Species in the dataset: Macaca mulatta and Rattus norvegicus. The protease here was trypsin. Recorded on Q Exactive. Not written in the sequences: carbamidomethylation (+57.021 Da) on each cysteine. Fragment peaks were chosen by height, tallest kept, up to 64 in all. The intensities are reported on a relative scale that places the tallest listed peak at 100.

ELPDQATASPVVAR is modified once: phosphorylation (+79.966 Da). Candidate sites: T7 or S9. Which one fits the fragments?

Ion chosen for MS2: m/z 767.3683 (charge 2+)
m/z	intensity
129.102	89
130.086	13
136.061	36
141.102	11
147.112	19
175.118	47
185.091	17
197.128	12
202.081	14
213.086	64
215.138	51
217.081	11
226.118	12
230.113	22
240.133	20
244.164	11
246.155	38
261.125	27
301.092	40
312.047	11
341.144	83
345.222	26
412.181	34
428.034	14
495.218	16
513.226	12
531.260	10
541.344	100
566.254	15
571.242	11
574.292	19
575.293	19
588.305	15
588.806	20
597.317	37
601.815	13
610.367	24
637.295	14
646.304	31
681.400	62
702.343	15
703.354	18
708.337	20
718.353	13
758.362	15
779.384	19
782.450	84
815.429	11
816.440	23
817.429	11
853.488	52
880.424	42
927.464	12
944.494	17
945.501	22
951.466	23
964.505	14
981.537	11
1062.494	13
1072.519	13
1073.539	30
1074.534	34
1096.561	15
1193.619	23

ELPDQATAS[Phospho]PVVAR, modified at S9. There is a fit between y6 at 708.337 and y7 at 779.384 and S9, and none between y6 at 708.337 and y7 at 779.384 and T7.

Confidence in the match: 99%
Annotation: 175.118 [y1], 185.091 [internal-PD-CO], 197.128 [internal-PV], 213.086 [internal-PD], 215.138 [a2], 246.155 [y2], 341.144 [internal-PDQ], 345.222 [y3], 412.181 [internal-PDQA], 513.226 [internal-PDQAT], 531.260 [y10-H2O++], 541.344 [y5], 566.254 [b5-NH3], 597.317 [y12-H3PO4++], 610.367 [y6-H3PO4], 646.304 [y12++], 681.400 [y7-H3PO4], 708.337 [y6], 758.362 [prec-H2O++], 779.384 [y7], 782.450 [y8-H3PO4], 853.488 [y9-H3PO4], 880.424 [y8], 951.466 [y9], 981.537 [y10-H3PO4], 1062.494 [y10-NH3], 1096.561 [y11-H3PO4], 1193.619 [y12-H3PO4]